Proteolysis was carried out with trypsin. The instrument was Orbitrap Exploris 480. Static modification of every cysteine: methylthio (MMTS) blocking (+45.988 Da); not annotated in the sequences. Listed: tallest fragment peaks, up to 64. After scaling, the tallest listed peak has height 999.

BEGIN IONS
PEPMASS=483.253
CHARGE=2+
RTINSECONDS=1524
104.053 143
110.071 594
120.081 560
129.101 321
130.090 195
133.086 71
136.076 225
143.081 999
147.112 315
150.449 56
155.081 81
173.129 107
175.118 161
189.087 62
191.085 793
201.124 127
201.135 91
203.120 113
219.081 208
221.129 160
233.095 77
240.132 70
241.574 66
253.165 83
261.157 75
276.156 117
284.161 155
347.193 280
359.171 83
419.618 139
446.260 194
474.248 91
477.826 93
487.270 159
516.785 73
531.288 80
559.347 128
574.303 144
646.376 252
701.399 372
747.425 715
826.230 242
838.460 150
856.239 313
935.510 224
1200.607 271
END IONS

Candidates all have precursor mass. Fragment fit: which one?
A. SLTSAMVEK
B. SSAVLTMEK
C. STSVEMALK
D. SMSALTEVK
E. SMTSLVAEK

SMTSLVAEK (E). Matching b and y ions: 3 for A, 2 for B, 2 for C, 3 for D and 8 for E.

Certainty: very strong, 99%
Peak assignments: 191.085: a2 | 747.425: y7 | 129.101: y1-H2O | 147.112: y1 | 347.193: y3 | 646.376: y6 | 219.081: b2 | 446.260: y4 | 104.053: immonium M | 559.347: y5 | 276.156: y2 | 474.248: prec-H2O++